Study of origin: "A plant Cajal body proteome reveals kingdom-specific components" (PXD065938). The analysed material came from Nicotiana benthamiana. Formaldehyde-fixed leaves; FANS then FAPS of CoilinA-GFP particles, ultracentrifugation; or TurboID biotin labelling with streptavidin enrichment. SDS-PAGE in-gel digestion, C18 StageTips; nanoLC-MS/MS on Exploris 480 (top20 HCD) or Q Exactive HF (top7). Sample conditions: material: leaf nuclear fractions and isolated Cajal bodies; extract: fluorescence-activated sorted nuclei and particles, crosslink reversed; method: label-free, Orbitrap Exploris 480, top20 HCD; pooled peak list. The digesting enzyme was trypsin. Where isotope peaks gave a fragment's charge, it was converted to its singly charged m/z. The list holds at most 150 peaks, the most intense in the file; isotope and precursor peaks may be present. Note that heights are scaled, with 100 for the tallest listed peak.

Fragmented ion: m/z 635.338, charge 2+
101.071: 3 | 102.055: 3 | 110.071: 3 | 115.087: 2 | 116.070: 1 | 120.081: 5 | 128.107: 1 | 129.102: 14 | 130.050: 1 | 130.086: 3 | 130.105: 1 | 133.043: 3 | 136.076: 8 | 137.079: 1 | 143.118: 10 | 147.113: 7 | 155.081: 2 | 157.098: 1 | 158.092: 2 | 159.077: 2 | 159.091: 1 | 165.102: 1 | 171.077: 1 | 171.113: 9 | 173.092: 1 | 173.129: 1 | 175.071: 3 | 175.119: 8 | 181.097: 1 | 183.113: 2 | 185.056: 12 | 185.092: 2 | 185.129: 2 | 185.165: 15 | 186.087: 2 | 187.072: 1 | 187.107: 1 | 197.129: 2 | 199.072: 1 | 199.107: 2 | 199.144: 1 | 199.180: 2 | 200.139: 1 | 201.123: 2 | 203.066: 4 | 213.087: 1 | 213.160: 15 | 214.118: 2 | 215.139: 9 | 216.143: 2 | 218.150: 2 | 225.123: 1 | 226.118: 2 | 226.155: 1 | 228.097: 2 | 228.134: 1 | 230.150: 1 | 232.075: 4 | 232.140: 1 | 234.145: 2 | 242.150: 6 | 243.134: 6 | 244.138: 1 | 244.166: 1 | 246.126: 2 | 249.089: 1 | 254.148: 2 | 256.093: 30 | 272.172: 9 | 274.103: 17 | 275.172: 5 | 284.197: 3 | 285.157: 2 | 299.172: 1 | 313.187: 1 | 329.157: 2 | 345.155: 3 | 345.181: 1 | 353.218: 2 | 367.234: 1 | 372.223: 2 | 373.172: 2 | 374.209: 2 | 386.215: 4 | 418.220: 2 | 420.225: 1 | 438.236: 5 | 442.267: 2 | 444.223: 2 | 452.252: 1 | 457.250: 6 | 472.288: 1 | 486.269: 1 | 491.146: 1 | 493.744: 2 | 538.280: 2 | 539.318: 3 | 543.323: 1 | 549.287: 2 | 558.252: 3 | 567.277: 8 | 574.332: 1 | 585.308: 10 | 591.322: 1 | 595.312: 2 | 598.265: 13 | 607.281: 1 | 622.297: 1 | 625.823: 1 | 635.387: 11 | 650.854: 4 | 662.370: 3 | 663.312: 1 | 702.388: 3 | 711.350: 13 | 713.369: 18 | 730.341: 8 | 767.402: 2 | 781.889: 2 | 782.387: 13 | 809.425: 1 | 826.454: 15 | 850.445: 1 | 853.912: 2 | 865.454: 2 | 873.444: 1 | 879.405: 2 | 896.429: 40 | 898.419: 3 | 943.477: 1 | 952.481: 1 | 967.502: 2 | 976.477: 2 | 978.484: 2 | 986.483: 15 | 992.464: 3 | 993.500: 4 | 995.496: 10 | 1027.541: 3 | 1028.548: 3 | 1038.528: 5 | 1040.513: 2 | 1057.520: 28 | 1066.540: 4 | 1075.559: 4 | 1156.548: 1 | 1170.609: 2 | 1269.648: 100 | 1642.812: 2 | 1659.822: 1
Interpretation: VLAC[Carbamidomethyl]LQQANPR [0.99]
Formula: C53H92N18O16S; Bonds covered: 10 of 10; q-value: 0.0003; From protein: Pentatricopeptide repeat-containing protein At5g46580, chloroplastic (LOC107811499, A0A1S4BSR5); Position in protein: 522-532; Precursor neutral mass: 1268.661 Da
Annotation: {"175.119": "y1", "272.172": "y2", "386.215": "y3", "457.250": "y4", "585.308": "y5", "713.369": "y6", "826.454": "y7", "986.483": "y8", "493.744": "y8++", "1057.520": "y9", "1170.609": "y10", "213.160": "b2", "284.197": "b3", "444.223": "b4", "158.092": "y1-NH3", "809.425": "y7-NH3", "185.165": "a2", "101.071": "immonium Q", "133.043": "immonium C(cam)"}